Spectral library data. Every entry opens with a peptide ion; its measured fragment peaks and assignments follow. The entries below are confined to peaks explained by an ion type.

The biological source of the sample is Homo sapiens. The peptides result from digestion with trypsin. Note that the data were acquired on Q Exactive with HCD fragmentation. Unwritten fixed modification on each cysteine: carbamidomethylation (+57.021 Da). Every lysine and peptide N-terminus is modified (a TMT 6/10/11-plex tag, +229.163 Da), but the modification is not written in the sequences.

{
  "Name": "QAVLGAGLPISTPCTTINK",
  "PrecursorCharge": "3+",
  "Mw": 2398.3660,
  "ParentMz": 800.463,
  "MZ": [171.113,183.149,186.087,199.108,211.144,230.096,230.170,258.091,280.166,298.177,330.233,341.128,358.229,359.139,376.276,399.224,401.271,429.266,460.186,473.292,490.319,500.339,528.335,531.794,603.403,641.419,698.441,704.451,741.481,769.478,787.488,805.499,826.499,911.588,939.583,965.531,1044.570,1045.564,1062.581,1149.716,1163.629,1236.754,1250.663],
  "I": [3,26,2,1,12,8,35,12,16,6,3,3,13,5,22,2,4,25,3,3,42,6,42,6,21,29,28,15,3,22,2,16,100,14,54,7,1,3,40,3,3,2,6],
  "ann": ["int(AV)","int(LP-CO)","int(GAG)","int(TP)","int(LP)","int(PC-CO)","whole tag","int(PC)","int(PIS-H2O)","int(PIS)","a1","int(TPC-H2O)","b1","int(TPC)","y1","int(PIST)","a2","b2","int(TPCT)","y2-NH3","y2","a3","b3","y7^2","y3","b4","b5","y4","a6","b6","y5-H2O","y5","b7","a8","b8","y6","y7-H2O","y7-NH3","y7","b10","y8","b11","y9"]
}
P(correct): 0.99

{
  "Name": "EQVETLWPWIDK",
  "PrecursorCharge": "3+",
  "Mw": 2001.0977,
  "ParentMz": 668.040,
  "MZ": [159.092,201.124,211.108,215.139,228.134,229.119,230.170,256.145,284.139,331.219,359.213,376.276,387.224,444.264,459.274,487.273,491.302,558.346,586.340,604.387,687.385,715.383,788.434,790.468,798.420,816.431,887.518,901.523,911.501,929.513,1115.596],
  "I": [86,3,4,18,2,5,62,31,33,4,12,100,2,10,3,35,45,9,31,64,9,56,9,25,36,86,44,8,17,42,4],
  "ann": ["imm(W)","int(VE-CO)","int(VE-H2O)","int(TL)","int(QV)","int(VE)","whole tag","int(WP-CO)","int(WP)","a1","b1","y1","y4-NH3^2","y5^2","a2","b2","y2","a3","b3","y3","a4","b4","a5","y4","b5-H2O","b5","y5","a6","b6-H2O","b6","b7"]
}
P(correct): 0.99

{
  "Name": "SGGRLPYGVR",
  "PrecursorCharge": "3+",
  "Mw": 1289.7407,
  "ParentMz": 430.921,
  "MZ": [136.076,158.092,175.119,230.170,257.161,289.208,294.177,296.167,314.182,317.202,318.145,331.208,342.205,350.720,374.223,403.250,459.274,494.272,509.287,570.320,574.299,591.326,683.402,704.408,957.528],
  "I": [12,19,50,100,2,3,35,4,3,9,8,16,3,2,11,3,2,25,31,40,8,63,11,13,4],
  "ann": ["imm(Y)","y1-NH3","y1","whole tag","y2-NH3","a1","b4^2","y5^2","y3-NH3","b1","int(PYG)","y3","b5-NH3^2","b5^2","b2","a3","y8^2","y4","b8^2","b4-NH3","y5-NH3","y5","b5-NH3","y6","y9-NH3"]
}
P(correct): 0.99

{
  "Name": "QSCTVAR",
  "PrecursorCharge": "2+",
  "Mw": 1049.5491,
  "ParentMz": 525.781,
  "MZ": [158.092,175.119,229.130,230.170,246.156,330.234,331.107,345.225,349.117,358.229,445.260,516.775,605.290,678.344,688.331,693.336,706.338,777.411,787.399,805.408,876.445],
  "I": [25,100,23,53,7,8,5,5,4,30,26,8,27,25,22,35,81,15,5,31,6],
  "ann": ["y1-NH3","y1","y2-NH3","whole tag","y2","a1","int(SCT-H2O)","y3","int(SCT)","b1","b2","p-H2O^2","b3","a4","b4-H2O","y6","b4","a5","b5-H2O","b5","b6"]
}
P(correct): 0.99